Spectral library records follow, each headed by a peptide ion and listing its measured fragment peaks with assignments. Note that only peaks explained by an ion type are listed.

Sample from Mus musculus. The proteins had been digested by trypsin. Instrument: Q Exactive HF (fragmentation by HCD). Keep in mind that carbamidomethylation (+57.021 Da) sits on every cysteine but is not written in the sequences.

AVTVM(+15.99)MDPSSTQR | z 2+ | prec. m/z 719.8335
peak 143.117 / 18 = a(2)
peak 171.113 / 23 = b(2)
peak 173.128 / 16 = int. VT-CO
peak 175.119 / 20 = y(1)
peak 183.111 / 5 = int. VT-H2O
peak 201.122 / 11 = int. VT
peak 230.111 / 3 = int. TQ
peak 244.166 / 4 = a(3)
peak 247.112 / 4 = int. VM(+15.99)
peak 254.149 / 31 = b(3)-H2O
peak 272.160 / 14 = b(3)
peak 279.081 / 4 = int. M(+15.99)M
peak 353.217 / 4 = b(4)-H2O
peak 394.109 / 6 = int. M(+15.99)MD
peak 675.338 / 100 = y(6)
peak 790.370 / 17 = y(7)
peak 921.409 / 19 = y(8)
peak 1004.445 / 16 = y(9)-CH4SO
peak 1068.443 / 19 = y(9)
Certainty: confident, 98%

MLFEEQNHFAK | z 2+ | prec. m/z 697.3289
peak 120.081 / 56 = imm F
peak 129.102 / 29 = y(1)-H2O
peak 130.086 / 14 = y(1)-NH3
peak 147.112 / 20 = y(1)
peak 200.137 / 3 = y(2)-H2O
peak 217.136 / 100 = a(2)
peak 218.146 / 8 = y(2)
peak 233.165 / 7 = int. LF-CO
peak 245.131 / 36 = b(2)
peak 249.123 / 12 = int. FE-CO
peak 252.108 / 3 = int. NH
peak 261.159 / 4 = int. LF
peak 277.118 / 13 = int. FE
peak 285.133 / 6 = int. HF
peak 365.220 / 8 = y(3)
peak 392.198 / 5 = b(3)
peak 502.279 / 11 = y(4)
peak 575.265 / 6 = y(9) 2+
peak 616.318 / 9 = y(5)
peak 727.345 / 7 = y(6)-NH3
peak 744.374 / 8 = y(6)
peak 855.411 / 4 = y(7)-H2O
peak 873.421 / 16 = y(7)
peak 984.445 / 4 = y(8)-H2O
peak 985.443 / 6 = y(8)-NH3
peak 1002.463 / 19 = y(8)
peak 1132.503 / 7 = y(9)-NH3
peak 1149.529 / 26 = y(9)
Certainty: confident, 99%

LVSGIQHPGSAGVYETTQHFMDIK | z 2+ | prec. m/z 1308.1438
peak 147.112 / 7 = y(1)
peak 185.164 / 6 = a(2)
peak 213.159 / 13 = b(2)
peak 235.118 / 6 = int. HP
peak 258.144 / 22 = int. SGI
peak 260.196 / 15 = y(2)
peak 266.124 / 6 = int. QH
peak 357.211 / 17 = b(4)
peak 386.204 / 13 = int. SGIQ
peak 442.300 / 13 = a(5)
peak 470.297 / 7 = b(5)
peak 506.266 / 30 = y(4)
peak 598.352 / 22 = b(6)
peak 653.329 / 28 = y(5)
peak 707.415 / 57 = a(7)
peak 735.412 / 100 = b(7)
peak 790.384 / 32 = y(6)
peak 1019.483 / 7 = y(8)
peak 1055.511 / 6 = b(20) 2+
peak 1120.537 / 17 = y(9)
peak 1178.559 / 22 = b(22) 2+
peak 1202.054 / 5 = y(22) 2+
peak 1203.631 / 8 = b(13)
peak 1249.583 / 6 = y(10)
peak 1299.646 / 7 = parent-NH3 2+
peak 1366.724 / 18 = b(14)
peak 1412.644 / 12 = y(11)
peak 1495.729 / 7 = b(15)
peak 1568.729 / 14 = y(13)
peak 1783.812 / 8 = y(16)
peak 1825.871 / 17 = b(18)
peak 1862.883 / 12 = y(17)-H2O
peak 1880.886 / 91 = y(17)
Certainty: confident, 99%

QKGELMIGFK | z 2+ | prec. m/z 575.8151
peak 120.081 / 64 = imm F
peak 129.102 / 100 = y(1)-H2O
peak 130.086 / 28 = y(1)-NH3
peak 147.112 / 40 = y(1)
peak 239.150 / 19 = b(2)-H2O
peak 240.133 / 17 = b(2)-NH3
peak 294.180 / 10 = y(2)
peak 300.154 / 11 = int. GEL
peak 351.201 / 21 = y(3)
peak 464.285 / 9 = y(4)
peak 566.810 / 9 = parent-H2O 2+
peak 595.326 / 3 = y(5)
peak 708.409 / 5 = y(6)
peak 839.448 / 3 = b(8)-H2O
peak 894.474 / 24 = y(8)
Certainty: confident, 99%